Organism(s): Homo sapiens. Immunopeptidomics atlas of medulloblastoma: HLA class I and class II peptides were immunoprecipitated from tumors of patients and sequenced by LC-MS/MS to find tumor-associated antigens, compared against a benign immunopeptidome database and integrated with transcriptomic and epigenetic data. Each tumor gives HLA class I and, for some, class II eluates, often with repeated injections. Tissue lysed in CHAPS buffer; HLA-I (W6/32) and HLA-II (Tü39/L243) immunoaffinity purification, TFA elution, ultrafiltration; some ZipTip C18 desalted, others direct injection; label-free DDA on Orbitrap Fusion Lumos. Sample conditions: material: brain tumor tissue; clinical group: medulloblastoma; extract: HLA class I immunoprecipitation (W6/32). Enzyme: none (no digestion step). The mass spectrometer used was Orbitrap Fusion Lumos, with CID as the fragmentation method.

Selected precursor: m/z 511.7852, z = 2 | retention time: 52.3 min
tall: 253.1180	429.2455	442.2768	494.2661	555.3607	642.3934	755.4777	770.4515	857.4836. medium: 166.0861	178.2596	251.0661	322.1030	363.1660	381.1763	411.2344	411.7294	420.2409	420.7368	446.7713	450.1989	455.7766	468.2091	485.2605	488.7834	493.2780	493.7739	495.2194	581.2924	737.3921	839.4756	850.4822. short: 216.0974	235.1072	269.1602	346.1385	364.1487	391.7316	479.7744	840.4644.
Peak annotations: 166.0861 = y1, 253.1180 = y2, 381.1763 = y3, 468.2091 = y4, 581.2924 = y5, 737.3921 = y6, 850.4822 = y7, 442.2768 = b4, 555.3607 = b5, 642.3934 = b6, 770.4515 = b7, 857.4836 = b8, 429.2455 = b8++, 235.1072 = y2-H2O, 363.1660 = y3-H2O, 364.1487 = y3-NH3, 450.1989 = y4-H2O, 839.4756 = b8-H2O, 840.4644 = b8-NH3, 420.2409 = b8-H2O++, 420.7368 = b8-NH3++, 216.0974 = SQ internal
Putative peptide: ATLRISQSF, 99%
Monoisotopic mass: 1021.5556 Da; Error: +0.2 ppm; Explained intensity: 70%; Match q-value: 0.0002; From protein: Adhesion G protein-coupled receptor L4 (ADGRL4, Q9HBW9); Residues whose order the peaks leave open: A1-T2